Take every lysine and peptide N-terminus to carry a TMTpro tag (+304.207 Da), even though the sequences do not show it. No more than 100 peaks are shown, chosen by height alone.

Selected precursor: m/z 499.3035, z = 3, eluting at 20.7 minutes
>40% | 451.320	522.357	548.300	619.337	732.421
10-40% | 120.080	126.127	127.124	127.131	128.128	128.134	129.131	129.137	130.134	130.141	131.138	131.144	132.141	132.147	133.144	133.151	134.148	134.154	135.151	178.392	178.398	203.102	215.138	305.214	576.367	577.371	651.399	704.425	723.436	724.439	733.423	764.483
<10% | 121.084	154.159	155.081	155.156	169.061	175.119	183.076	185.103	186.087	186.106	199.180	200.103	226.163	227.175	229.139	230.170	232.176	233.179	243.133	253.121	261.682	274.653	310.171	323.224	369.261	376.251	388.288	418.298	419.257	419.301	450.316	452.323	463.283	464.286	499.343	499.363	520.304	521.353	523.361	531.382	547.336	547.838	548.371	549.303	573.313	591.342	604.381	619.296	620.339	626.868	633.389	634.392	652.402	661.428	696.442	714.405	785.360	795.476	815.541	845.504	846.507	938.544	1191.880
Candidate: NEALLEAK (confidence 99%)
Monoisotopic mass: 1494.8903 Da | Mass error: -1.1 ppm | Explained intensity: 72% | Cleavages seen: 7 of 7 | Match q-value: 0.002 | Precursor neutral mass: 1494.889 Da
Peak annotations: 451.320 is y1; 226.163 is y1(2+); 522.357 is y2; 261.682 is y2(2+); 651.399 is y3; 764.483 is y4; 419.257 is b1; 548.300 is b2; 619.337 is b3; 732.421 is b4; 845.504 is b5; 633.389 is y3-H2O; 714.405 is b4-H2O; 520.304 is a2; 591.342 is a3; 704.425 is a4; 199.180 is internal LL-CO; 215.138 is internal LE-CO; 227.175 is internal LL; 243.133 is internal LE; 305.214 is intact tag; 126.127 is reporter; 127.124 is reporter; 127.131 is reporter; 128.128 is reporter; 128.134 is reporter; 129.131 is reporter; 129.137 is reporter; 130.134 is reporter; 130.141 is reporter; 131.138 is reporter; 131.144 is reporter; 132.141 is reporter; 132.147 is reporter; 133.144 is reporter; 133.151 is reporter; 134.148 is reporter; 134.154 is reporter; 135.151 is reporter; 452.323 is y1 iso1; 523.361 is y2 iso1; 549.303 is b2 iso1; 620.339 is b3 iso1; 634.392 is y3-H2O iso1; 652.402 is y3 iso1; 733.423 is b4 iso1; 846.507 is b5 iso1

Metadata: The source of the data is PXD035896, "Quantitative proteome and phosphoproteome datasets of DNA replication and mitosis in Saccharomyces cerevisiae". The analysed material came from Saccharomyces cerevisiae. Experimental condition: strain: W303; material: cells; genotype: wild type; medium: YEPD (yeast extract, peptone, glucose); method: TMT isobaric labelling. Proteolytic enzyme: trypsin. Fragmentation = HCD.